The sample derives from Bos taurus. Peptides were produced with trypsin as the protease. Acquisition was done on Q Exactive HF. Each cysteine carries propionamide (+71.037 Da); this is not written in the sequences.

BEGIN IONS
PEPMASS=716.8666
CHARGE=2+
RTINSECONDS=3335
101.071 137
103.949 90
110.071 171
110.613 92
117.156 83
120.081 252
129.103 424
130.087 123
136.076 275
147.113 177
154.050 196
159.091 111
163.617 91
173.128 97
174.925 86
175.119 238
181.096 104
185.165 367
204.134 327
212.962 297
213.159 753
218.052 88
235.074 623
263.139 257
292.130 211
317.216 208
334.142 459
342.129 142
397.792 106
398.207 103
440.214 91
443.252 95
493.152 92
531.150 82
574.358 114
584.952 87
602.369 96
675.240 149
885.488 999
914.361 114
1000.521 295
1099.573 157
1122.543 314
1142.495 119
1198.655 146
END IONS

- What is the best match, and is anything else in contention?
  #1 SM[Oxidation]VVDPWGTVVAR (confident, 99%)

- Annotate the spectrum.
  159.091 imm W | 175.119 y1 | 235.074 b2 | 334.142 b3 | 443.252 y8++ | 602.369 y6 | 885.488 y8 | 1000.521 y9 | 1099.573 y10 | 1198.655 y11

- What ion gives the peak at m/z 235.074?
  mz=235.074; ion=b2; description=the first 2 residues (SM), charge 1+

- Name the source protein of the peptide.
  Deaminated glutathione amidase (NIT1, Q32LH4), residues 273 to 285.

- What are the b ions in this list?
  b2 and b3.